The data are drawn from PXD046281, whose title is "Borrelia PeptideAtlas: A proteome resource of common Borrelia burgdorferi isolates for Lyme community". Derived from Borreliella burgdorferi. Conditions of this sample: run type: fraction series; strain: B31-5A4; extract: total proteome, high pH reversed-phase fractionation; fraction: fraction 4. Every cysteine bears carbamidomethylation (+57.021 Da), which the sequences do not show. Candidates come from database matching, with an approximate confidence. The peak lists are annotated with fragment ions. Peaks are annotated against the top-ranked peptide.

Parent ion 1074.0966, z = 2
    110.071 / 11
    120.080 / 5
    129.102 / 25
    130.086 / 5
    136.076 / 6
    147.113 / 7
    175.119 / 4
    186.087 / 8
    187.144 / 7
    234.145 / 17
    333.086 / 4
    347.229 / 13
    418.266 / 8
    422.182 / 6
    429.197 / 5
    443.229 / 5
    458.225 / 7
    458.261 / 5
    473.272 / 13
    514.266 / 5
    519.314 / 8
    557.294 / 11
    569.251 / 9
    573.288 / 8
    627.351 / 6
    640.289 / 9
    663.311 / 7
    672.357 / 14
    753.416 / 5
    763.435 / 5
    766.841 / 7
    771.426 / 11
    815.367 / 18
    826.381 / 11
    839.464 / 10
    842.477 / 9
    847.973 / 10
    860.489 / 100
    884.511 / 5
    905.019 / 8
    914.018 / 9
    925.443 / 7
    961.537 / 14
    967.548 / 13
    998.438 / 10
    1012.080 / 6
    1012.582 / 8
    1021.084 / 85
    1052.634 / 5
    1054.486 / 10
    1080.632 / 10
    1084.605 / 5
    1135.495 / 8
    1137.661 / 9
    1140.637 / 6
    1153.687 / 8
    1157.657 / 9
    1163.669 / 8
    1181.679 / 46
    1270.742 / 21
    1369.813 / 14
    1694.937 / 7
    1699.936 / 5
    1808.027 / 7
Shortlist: no reliable match
Neutral mass: 2146.179 Da